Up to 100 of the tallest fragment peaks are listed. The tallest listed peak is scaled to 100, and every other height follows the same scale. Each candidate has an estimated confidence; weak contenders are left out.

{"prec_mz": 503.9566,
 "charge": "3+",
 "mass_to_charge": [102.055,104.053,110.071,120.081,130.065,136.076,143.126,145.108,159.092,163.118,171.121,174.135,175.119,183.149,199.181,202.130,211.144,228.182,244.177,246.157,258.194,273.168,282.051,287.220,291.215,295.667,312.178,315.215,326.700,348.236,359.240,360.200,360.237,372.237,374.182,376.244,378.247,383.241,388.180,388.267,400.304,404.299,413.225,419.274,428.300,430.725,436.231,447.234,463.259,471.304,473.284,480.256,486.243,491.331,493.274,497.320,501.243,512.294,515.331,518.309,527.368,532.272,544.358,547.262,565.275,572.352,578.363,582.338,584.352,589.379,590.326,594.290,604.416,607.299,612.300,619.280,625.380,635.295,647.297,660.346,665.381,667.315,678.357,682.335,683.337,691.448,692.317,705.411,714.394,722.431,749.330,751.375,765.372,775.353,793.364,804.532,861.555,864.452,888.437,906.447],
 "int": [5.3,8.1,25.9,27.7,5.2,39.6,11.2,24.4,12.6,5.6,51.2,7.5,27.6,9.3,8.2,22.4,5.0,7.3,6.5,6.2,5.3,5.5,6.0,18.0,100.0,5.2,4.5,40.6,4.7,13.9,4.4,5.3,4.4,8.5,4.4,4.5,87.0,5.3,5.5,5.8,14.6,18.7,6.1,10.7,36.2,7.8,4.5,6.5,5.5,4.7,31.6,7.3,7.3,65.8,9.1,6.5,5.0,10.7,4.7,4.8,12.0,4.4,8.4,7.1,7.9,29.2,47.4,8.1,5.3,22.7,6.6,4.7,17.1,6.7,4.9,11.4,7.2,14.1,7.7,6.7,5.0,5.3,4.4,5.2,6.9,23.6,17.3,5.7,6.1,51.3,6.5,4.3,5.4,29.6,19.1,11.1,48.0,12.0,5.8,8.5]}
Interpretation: [iTRAQ4plex]-GTGSGMGTLLISK[iTRAQ4plex]
Reliability: very high, 99%
Modified residues: an iTRAQ 4-plex tag on the N-terminus and an iTRAQ 4-plex tag on K13
Molecular formula: C59[13C]6H116N16[15N]2O20S
Monoisotopic mass: 1508.8476 Da
Precursor error: +0.2 ppm
Intensity explained: 32%
Bonds covered: 10 of 12
Precursor neutral mass: 1508.848 Da
Residues the ladder does not order: T2-G3, G5-M6
Peak annotations:
ion	m/z
imm M	104.053
tag ion	145.108
a1	174.135
b1	202.130
y1	291.215
b3	360.200
y2-H2O	360.237
y2	378.247
b4	447.234
b5-H2O	486.243
y3	491.331
y4	604.416
a6	607.299
b6	635.295
b7	692.317
a8	765.372
b8-H2O	775.353
b8	793.364
b9-H2O	888.437
b9	906.447

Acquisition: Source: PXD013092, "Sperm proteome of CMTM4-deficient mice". The sample analysed here came from Mus musculus. Conditions of this sample: material: sperm; itraq mix: Cmtm4 knockout and wild type. Cleaved with trypsin. Acquisition was done on Q Exactive.